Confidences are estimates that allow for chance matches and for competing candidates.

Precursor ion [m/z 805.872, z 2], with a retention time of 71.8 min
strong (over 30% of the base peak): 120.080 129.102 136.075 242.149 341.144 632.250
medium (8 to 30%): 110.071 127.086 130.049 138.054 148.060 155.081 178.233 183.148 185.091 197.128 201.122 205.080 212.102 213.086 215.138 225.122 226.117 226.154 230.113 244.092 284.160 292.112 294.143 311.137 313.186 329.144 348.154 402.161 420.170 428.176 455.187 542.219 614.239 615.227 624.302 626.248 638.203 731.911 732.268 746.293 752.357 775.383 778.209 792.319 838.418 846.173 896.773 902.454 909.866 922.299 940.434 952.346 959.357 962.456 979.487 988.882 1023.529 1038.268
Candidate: IQAEFYLNPDQSGE, 0.99
Explained intensity: 55%
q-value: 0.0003
Source protein: HLA class II histocompatibility antigen, DR alpha chain (HLA-DRA, P01903)
Residues: 33-46
Species: Homo sapiens
Precursor neutral mass: 1609.729 Da
Residues the ladder does not order: I1-Q2, E4-Y6, P9-D10
Peak annotations: 148.060 = y(1), 205.080 = y(2), 292.112 = y(3), 420.170 = y(4), 632.250 = y(6), 746.293 = y(7), 242.149 = b(2), 313.186 = b(3), 752.357 = b(6), 979.487 = b(8), 130.049 = y(1)-H2O, 402.161 = y(4)-H2O, 614.239 = y(6)-H2O, 615.227 = y(6)-NH3, 225.122 = b(2)-NH3, 962.456 = b(8)-NH3, 185.091 = internal PD-CO, 212.102 = internal NP, 213.086 = internal PD, 244.092 = internal DQ, 311.137 = internal FY, 329.144 = internal QAE, 341.144 = internal PDQ, 348.154 = internal AEF, 428.176 = internal PDQS, 455.187 = internal NPDQ, 120.080 = Imm-F, 136.075 = Imm-Y

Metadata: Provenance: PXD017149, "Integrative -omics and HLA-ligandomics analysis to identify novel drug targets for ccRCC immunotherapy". The sample comes from Homo sapiens. Digestion protocol: none (no protease). Setup: LTQ Orbitrap, HCD.